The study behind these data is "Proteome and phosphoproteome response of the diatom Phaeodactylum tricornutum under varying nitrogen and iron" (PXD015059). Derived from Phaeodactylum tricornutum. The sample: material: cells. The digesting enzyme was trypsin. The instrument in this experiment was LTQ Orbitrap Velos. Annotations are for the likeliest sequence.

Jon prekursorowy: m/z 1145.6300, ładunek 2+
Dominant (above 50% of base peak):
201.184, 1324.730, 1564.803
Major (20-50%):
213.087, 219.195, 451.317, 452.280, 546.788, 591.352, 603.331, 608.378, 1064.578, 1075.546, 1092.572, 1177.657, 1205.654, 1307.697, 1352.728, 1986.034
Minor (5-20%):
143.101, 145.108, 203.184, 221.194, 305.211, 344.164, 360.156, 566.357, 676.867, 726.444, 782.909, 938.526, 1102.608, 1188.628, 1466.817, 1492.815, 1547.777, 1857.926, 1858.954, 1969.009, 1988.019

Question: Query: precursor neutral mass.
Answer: The neutral mass is 2289.245 Da, from (m/z − 1.00728) × 2.

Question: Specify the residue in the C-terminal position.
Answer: Lysine, written K.

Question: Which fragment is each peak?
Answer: 451.32 is y1+ +K(+304.21), 726.44 is y3+ +FQ, 938.53 is y5+ +PD, 452.28 is b1+ +(+304.21)-F, 608.38 is b2+ +R, 1092.57 is b8+, 546.79 is b8++, 1205.65 is b9+ +L, 603.33 is b9++, 1352.73 is b10+ +F, 676.87 is b10++, 1564.80 is b12+ +PD, 782.91 is b12++, 591.35 is b2-NH3+, 1075.55 is b8-NH3+, 1188.63 is b9-NH3+, 1547.78 is b12-NH3+, 1064.58 is a8+, 1177.66 is a9+, 1324.73 is a10+, 213.09 is PD internal, 360.16 is FPD internal, 305.21 is tag ion

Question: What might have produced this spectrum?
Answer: (+304.21)-FRPSGGGELFPDFQK(+304.21)
Est. probability: 99%
Other contenders: n/a

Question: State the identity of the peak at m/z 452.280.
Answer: The signal at m/z 452.280 is annotated b1+: the first residue (F), charge 1+.

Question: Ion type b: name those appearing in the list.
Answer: b1, b2, b8, b9, b10 and b12.